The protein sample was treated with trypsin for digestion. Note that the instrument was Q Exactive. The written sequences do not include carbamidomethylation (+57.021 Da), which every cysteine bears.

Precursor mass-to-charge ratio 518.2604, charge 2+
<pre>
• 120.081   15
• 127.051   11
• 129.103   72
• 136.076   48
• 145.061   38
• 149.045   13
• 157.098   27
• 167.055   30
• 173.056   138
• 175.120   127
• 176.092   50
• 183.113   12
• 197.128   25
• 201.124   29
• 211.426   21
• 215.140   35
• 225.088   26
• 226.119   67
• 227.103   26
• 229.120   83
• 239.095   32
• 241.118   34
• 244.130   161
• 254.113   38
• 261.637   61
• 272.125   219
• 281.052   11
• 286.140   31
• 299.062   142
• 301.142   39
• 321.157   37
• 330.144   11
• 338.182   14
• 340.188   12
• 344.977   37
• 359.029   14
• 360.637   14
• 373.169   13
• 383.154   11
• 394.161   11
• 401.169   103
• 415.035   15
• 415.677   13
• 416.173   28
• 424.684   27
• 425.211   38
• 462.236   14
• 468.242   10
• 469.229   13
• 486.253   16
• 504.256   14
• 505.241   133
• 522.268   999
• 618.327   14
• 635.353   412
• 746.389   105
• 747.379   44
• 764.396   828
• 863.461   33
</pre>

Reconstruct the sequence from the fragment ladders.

The uncharged mass of the precursor at m/z 518.2604 (2+) is 1034.506 Da.

The y series goes from the C-terminus, and its starting value is water plus a proton (19.018):
y1 175.120: +156.102 = R
y2 338.182: +163.062 = Y
y3 425.211: +87.029 = S
y4 522.268: +97.057 = P
y5 635.353: +113.085 = L/I
y6 764.396: +129.043 = E
y7 863.461: +99.065 = V
What remains between the final y ion and the whole peptide (MH+)? 172.05 = a gap that may be D + G (this step gives no order)

The b series is read from the N-terminus and starts from a proton (1.007):
b2 173.056: +172.049 = a gap that may be D + G (this step gives no order)
b3 272.125: +99.069 = V
b4 401.169: +129.044 = E

These steps get as far as <172.049>VELPSYR, leaving the gaps open. I and L are not distinguished.

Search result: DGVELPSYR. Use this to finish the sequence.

172.049: DG, 172.048 by calculation
Peptide mass: 1034.503 Da (calculated).

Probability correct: 0.99
Annotated peaks:
129.103: internal GV-CO
136.076: immonium Y
145.061: a2
157.098: internal GV
173.056: b2
175.120: y1
201.124: internal VE-CO
229.120: internal VE
244.130: a3
254.113: b3-H2O
261.637: y4^2+
272.125: b3
286.140: internal GVE
321.157: y2-NH3
338.182: y2
340.188: internal ELP
373.169: a4
383.154: b4-H2O
401.169: b4
425.211: y3
504.256: y4-H2O
505.241: y4-NH3
522.268: y4
618.327: y5-NH3
635.353: y5
746.389: y6-H2O
747.379: y6-NH3
764.396: y6
863.461: y7